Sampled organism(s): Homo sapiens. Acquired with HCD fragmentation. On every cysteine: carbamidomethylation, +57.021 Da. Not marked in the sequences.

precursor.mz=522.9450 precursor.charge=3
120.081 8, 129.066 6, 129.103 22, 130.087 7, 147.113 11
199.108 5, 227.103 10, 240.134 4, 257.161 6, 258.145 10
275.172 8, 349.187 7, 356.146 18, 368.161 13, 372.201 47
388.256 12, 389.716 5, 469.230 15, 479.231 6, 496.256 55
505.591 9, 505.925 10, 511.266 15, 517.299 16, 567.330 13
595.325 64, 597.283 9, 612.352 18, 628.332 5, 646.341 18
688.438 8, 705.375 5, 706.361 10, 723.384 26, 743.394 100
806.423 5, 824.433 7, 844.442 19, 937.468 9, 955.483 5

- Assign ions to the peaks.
  y1 +K (147.11); y2 +Q (275.17); y3 +L (388.26); y4 +E (517.30); y5 +E (646.34); y6 +P (743.39); y6^2+ (372.20); y7 +T (844.44); b3 +KGY (349.19); b4 +F (496.26); b5 +V (595.33); b6 +Q (723.38); b7 +T (824.43); y1-H2O (129.10); y1-NH3 (130.09); y2-H2O (257.16); y2-NH3 (258.15); y5-H2O (628.33); y8-NH3 (955.48); b4-NH3 (479.23); b6-H2O (705.38); b6-NH3 (706.36); b7-H2O (806.42); a5 (567.33); int TP (199.11); int PE (227.10); int PEE (356.15); int GYF (368.16); int PEEL (469.23); immonium F (120.08)

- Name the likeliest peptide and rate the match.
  {"KGYFVQTPEELQK": "99%"}